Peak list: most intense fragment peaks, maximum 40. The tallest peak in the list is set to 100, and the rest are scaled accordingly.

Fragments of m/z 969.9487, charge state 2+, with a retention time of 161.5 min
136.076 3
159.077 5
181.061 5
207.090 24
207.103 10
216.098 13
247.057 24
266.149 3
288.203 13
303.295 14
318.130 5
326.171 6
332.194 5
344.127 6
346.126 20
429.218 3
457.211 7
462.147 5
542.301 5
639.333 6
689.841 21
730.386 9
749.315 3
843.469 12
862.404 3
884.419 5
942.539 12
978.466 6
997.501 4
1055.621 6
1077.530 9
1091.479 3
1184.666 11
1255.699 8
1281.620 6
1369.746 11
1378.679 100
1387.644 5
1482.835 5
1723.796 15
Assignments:
- b2, 216.098
- PC(mmts) internal, 247.057
- y2, 288.203
- PC(mmts)V internal, 346.126
- b4, 462.147
- y12++, 689.841
- y15++, 862.404
- y8, 978.466
- y9, 1077.530
- y11, 1281.620
- y12, 1378.679
- y15, 1723.796
Sequences that fit: {"SQPC(mmts)VPGFVQQGFDDLR": "fairly high"}
Monoisotopic mass: 1937.8764 Da | Mass error: +3.3 ppm | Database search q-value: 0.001 | Protein match: Utrophin (Utrn, E9Q6R7) | Position in protein: 867-883
Probably mixed in: LPDMLNAEIVLGNVQNAK [z=2] - b3 326.171, y3 332.194, b4 457.211, y7 730.386, y8 843.469, b8 884.419, y9 942.539, b9 997.501, y10 1055.621, y11 1184.666, y12 1255.699, y13 1369.746, y14 1482.835

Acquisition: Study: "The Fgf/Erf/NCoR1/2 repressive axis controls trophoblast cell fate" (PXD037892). organism=Mus musculus. The sample: strain: TSGFP trophoblast stem cell line; material: trophoblast stem cells; genotype: Tbl1x-3xFlag overexpression; treatment: PD0325901; dose: 3 µM; extract: anti-FLAG co-immunoprecipitation of nuclear extract, on-bead digest; method: Q Exactive HF. The protease used was trypsin. Acquired with HCD fragmentation.